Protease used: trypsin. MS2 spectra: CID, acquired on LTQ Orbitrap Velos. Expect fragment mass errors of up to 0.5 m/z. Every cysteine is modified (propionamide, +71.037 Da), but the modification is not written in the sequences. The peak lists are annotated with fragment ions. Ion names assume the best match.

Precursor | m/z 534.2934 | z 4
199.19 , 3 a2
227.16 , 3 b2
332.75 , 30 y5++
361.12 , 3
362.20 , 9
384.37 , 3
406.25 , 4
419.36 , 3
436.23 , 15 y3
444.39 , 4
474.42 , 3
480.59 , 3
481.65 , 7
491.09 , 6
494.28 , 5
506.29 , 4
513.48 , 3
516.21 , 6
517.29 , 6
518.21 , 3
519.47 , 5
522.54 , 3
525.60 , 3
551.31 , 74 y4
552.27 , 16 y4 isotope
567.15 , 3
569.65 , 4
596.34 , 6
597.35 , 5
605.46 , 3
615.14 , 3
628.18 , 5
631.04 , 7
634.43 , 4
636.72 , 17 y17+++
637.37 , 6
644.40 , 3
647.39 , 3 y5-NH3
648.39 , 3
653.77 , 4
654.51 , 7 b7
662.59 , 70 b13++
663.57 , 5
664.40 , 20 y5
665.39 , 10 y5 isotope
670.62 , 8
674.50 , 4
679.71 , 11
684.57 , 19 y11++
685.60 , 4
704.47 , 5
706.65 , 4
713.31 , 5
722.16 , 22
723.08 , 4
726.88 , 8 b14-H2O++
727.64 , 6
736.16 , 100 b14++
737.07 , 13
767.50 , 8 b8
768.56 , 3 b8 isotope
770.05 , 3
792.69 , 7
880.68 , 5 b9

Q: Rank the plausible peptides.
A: LLEGIAGILKEEGFIDNFR (prob. 99%)

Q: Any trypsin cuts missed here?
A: Missed after K10; count 1.

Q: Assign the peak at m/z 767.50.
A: m/z 767.50 is assigned as b8, that is, the first 8 residues (LLEGIAGI), charge 1+.

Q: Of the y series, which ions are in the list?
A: y3, y4, y5, y11 and y17.